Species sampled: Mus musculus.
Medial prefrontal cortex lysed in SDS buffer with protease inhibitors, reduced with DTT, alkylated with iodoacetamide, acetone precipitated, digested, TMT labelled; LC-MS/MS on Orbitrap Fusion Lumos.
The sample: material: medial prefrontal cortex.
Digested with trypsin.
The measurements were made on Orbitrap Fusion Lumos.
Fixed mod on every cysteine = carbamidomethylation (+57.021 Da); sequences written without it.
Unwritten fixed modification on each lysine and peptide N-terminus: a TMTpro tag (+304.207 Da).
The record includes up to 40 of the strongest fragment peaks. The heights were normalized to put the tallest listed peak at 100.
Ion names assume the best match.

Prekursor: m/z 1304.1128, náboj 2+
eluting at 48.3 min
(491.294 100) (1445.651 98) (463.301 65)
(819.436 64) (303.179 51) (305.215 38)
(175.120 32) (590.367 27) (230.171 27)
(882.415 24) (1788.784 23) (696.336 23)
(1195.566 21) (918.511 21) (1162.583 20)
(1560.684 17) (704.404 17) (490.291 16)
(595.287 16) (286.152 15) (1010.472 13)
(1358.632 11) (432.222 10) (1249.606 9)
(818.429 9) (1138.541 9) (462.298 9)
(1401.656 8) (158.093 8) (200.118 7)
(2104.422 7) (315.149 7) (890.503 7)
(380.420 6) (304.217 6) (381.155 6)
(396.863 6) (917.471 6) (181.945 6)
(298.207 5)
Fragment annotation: y1 +R (175.12), y2 +Q (303.18), y3 +E (432.22), y4 +Y (595.29), y5 +T (696.34), y6 +W (882.42), y7 +Q (1010.47), y8 +Q (1138.54), y9 +G (1195.57), y10 +Y (1358.63), y11 +S (1445.65), y12 +D (1560.68), y14 +VE (1788.78), b1 +W (491.29), b2 +V (590.37), b3 +N (704.40), b4 +D (819.44), b5 +V (918.51), b7 +ED (1162.58), b8 +S (1249.61), y1-NH3 (158.09), y2-NH3 (286.15), a1 (463.30), int QW (315.15), whole tag (305.22)
Proposed sequence: WVNDVEDSYGQQWTYEQR
Probability: 0.99
Modifications: only the fixed ones
Elemental formula: C110[13C]7H164N28[15N]2O38
Mass error: +4.3 ppm
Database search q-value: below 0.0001
From protein: Sodium/potassium-transporting ATPase subunit alpha-1 (Atp1a1, Q8VDN2)
Protein positions: 894-911
Species: Mus musculus
Measured neutral mass: 2606.211 Da